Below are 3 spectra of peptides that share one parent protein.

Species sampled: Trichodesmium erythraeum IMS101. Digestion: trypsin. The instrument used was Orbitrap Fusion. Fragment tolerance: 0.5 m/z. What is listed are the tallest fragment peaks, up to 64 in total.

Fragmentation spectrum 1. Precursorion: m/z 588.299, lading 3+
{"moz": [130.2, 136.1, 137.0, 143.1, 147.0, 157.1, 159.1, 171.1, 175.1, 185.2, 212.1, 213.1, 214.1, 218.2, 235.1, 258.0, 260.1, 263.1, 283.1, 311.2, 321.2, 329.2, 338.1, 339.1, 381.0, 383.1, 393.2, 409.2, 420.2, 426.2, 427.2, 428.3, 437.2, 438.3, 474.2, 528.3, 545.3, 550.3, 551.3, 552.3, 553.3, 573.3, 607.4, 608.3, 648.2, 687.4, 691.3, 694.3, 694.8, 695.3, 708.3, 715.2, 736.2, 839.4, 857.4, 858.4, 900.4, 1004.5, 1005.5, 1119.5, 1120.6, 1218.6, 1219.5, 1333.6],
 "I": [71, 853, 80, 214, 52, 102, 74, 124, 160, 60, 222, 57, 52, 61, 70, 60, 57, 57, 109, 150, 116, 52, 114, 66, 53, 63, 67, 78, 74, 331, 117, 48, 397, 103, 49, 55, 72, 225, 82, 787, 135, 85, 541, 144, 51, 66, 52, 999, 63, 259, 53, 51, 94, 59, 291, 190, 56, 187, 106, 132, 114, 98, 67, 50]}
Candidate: GIYPNVDFYSGLVYR
Confidence: 99%
Interpreted peaks: imm(Y) 136.1; a2 143.1; y1-H2O 157.1; b2 171.1; y1 175.1; y2-NH3 321.2; y2 338.1; y3 437.2; y3 isotope 438.3; b5-NH3 528.3; b5 545.3; y4 550.3; y4 isotope 551.3; y5 607.4; y5 isotope 608.3; y6 694.3; y12++ 715.2; y7-H2O 839.4; y7 857.4; y7 isotope 858.4; y8 1004.5; y8 isotope 1005.5; y9 1119.5; y9 isotope 1120.6; y10 1218.6; y10 isotope 1219.5

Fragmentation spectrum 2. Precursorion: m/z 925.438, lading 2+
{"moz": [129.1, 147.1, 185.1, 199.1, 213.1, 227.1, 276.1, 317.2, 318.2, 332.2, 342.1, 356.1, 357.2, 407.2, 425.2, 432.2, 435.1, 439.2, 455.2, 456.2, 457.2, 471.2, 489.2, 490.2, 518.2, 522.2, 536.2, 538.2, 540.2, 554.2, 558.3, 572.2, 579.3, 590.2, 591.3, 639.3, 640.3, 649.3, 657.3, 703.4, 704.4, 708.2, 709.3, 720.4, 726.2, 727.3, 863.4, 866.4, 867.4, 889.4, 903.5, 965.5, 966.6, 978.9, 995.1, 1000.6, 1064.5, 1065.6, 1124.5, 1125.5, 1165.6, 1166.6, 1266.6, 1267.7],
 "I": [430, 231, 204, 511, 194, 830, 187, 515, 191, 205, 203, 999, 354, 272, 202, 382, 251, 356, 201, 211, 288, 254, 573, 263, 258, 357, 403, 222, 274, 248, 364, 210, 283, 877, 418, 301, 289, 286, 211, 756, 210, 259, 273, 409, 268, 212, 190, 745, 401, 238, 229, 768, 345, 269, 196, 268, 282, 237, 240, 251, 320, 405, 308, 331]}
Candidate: FGDDKYYQIALEMEK
Confidence: 99%
Interpreted peaks: y1-H2O 129.1; y1 147.1; y2 276.1; y3 407.2; b4 435.1; y4-H2O 518.2; y4 536.2; y5 649.3; b6-H2O 708.2; b6-NH3 709.3; y6 720.4; b6 726.2; b7 889.4; y9 1124.5

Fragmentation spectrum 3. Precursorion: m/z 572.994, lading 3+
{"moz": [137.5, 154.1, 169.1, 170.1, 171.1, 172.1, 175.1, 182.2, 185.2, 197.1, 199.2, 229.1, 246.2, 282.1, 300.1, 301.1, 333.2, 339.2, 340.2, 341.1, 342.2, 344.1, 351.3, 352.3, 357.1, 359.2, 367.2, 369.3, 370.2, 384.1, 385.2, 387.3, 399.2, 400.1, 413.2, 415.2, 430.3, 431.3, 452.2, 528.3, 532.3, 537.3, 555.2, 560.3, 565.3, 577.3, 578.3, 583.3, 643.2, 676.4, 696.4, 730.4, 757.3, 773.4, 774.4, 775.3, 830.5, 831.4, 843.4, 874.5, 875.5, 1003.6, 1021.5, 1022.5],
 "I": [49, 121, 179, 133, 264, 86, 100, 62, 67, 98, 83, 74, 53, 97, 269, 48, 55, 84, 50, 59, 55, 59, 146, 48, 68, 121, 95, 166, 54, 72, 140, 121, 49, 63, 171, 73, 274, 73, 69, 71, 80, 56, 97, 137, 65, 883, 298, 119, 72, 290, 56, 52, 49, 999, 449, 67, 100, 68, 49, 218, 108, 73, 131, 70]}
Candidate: LGIPSDLFTPVFAIAR
Confidence: 99%
Interpreted peaks: b2 171.1; y1 175.1; y2-NH3 229.1; y2 246.2; y3 359.2; y7++ 387.3; y4-NH3 or b8-H2O++ 413.2; y4 430.3; y4 isotope 431.3; y5-NH3 560.3; b6-H2O 565.3; y5 577.3; y5 isotope 578.3; b6 583.3; y6 676.4; b7 696.4; y7 773.4; y7 isotope 774.4; b8 843.4; y8 874.5; y8 isotope 875.5; y9-H2O 1003.6; y9 1021.5; y9 isotope 1022.5

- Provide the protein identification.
  Citrate synthase (Tery_1580, Q115G4).

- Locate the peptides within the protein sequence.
  FGDDKYYQIALEMEK (287-301), GIYPNVDFYSGLVYR (311-325), LGIPSDLFTPVFAIAR (327-342).

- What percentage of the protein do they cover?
  Of 383 residues, they cover 46 (12%).